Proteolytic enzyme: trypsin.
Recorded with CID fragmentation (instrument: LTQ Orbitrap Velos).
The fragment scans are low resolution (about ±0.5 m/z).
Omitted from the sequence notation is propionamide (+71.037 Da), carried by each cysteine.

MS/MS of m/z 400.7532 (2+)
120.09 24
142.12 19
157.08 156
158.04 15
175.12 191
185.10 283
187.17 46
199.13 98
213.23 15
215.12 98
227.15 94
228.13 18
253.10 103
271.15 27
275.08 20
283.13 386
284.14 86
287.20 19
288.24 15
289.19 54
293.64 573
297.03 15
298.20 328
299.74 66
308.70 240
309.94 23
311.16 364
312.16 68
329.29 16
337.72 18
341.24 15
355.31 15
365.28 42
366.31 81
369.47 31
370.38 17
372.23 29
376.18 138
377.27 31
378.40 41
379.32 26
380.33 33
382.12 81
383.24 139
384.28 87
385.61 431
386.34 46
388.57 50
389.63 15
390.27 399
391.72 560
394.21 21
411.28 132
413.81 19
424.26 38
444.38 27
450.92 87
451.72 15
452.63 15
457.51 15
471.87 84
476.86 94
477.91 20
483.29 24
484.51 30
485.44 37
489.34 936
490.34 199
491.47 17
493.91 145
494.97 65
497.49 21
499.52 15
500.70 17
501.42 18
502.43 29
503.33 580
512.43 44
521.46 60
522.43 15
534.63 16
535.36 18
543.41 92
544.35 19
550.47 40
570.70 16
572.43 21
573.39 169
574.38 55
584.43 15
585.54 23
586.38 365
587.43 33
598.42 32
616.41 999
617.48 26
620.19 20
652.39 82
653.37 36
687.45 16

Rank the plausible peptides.
ALLLTNR (confident)

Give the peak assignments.
157.08 -> y1-H2O+ or a2+; 175.12 -> y1+; 185.10 -> b2+; 271.15 -> y2-H2O+; 289.19 -> y2+; 298.20 -> b3+; 308.70 -> y5++; 365.28 -> y6++; 372.23 -> y3-H2O+; 390.27 -> y3+; 391.72 -> prec-H2O++; 411.28 -> b4+; 503.33 -> y4+; 512.43 -> b5+; 616.41 -> y5+; 617.48 -> y5+ isotope

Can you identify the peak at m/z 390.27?
The ion at m/z 390.27 is y3+, corresponding to the last 3 residues (TNR), charge 1+.

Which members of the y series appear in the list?
y1, y2, y3, y4, y5 and y6.